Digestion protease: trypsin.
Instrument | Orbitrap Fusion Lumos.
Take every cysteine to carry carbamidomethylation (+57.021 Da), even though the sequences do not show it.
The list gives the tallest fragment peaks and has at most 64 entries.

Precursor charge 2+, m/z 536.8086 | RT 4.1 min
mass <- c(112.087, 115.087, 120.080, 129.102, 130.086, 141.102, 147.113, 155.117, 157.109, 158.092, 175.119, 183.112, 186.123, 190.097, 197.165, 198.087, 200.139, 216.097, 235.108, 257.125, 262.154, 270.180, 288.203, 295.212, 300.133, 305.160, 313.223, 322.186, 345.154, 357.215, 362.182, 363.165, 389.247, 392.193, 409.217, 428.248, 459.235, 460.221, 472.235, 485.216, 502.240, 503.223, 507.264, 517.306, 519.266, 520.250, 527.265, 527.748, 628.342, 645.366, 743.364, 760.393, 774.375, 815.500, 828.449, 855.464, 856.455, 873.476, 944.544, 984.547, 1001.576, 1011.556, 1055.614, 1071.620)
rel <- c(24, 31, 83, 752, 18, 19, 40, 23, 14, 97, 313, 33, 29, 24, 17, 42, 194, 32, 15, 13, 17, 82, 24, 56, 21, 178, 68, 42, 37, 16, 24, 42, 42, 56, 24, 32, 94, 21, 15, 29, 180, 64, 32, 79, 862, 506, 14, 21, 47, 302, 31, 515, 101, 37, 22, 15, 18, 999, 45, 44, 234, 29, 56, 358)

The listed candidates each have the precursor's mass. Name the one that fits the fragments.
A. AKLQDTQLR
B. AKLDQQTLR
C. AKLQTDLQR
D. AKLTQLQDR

It is B, AKLDQQTLR. The number of matched b and y ions is 8 for A, 11 for B, 6 for C and 6 for D.

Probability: 0.99
Interpreted peaks: y1 at 175.119, y2 at 288.203, y3 at 389.247, y4 at 517.306, y5 at 645.366, y6 at 760.393, y7 at 873.476, y8 at 1001.576, b2 at 200.139, b3 at 313.223, b4 at 428.248, y1-H2O at 157.109, y1-NH3 at 158.092, y5-NH3 at 628.342, y6-NH3 at 743.364, y7-H2O at 855.464, y7-NH3 at 856.455, y8-NH3 at 984.547, b2-NH3 at 183.112, b3-H2O at 295.212, QQ internal at 257.125, KLD internal at 357.215, imm(R-NH3) at 112.087